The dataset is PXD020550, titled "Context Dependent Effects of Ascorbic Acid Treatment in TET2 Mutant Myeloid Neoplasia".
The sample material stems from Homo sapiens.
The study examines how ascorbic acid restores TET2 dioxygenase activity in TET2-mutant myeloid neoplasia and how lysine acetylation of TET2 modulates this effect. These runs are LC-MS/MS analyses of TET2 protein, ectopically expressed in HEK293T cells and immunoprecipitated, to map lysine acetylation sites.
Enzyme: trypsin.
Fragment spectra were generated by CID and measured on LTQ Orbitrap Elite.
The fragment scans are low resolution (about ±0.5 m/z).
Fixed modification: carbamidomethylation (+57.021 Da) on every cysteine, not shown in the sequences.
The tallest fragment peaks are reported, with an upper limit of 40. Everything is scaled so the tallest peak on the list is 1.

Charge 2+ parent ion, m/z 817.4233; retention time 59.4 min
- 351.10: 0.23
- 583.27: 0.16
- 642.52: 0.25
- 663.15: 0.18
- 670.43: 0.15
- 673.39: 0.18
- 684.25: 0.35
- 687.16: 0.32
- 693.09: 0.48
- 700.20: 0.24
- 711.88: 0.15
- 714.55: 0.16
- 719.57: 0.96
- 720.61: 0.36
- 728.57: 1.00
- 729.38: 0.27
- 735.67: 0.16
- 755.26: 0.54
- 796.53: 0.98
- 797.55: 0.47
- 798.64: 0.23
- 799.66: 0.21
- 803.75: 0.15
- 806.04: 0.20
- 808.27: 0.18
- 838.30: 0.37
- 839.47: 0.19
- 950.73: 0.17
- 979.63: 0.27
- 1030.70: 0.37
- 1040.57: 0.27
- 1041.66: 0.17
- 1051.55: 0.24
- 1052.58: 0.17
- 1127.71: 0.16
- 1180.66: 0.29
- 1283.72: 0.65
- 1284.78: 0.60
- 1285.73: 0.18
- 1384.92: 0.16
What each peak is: y3 +TAC (351.10), y8 (838.30), y10 +GR (1051.55), y11 +E (1180.66), b5 (583.27), b7 +GR (796.53), b9 +PF (1040.57), b10 +S (1127.71), b12 +GV (1283.72), b12 2+ (642.52), b13 2+ +T (693.09), b14 2+ +A (728.57), p-H2O 2+ (808.27), b7 isotope (797.55), y8 isotope (839.47), b9 isotope (1041.66), y10 isotope (1052.58), b12 isotope (1284.78)
Proposed peptide: LGLK[+42.0106]EGRPFSGVTAC
Confidence: 99%
Calculated mass: 1632.8294 Da | Explained intensity: 53% | Protein match: Methylcytosine dioxygenase TET2 (TET2, Q6N021) | Measured neutral mass: 1632.832 Da | Peptide ends: one end was not made by the enzyme | Order not shown by the fragments: L1-K4, G6-R7, P8-F9, G11-V12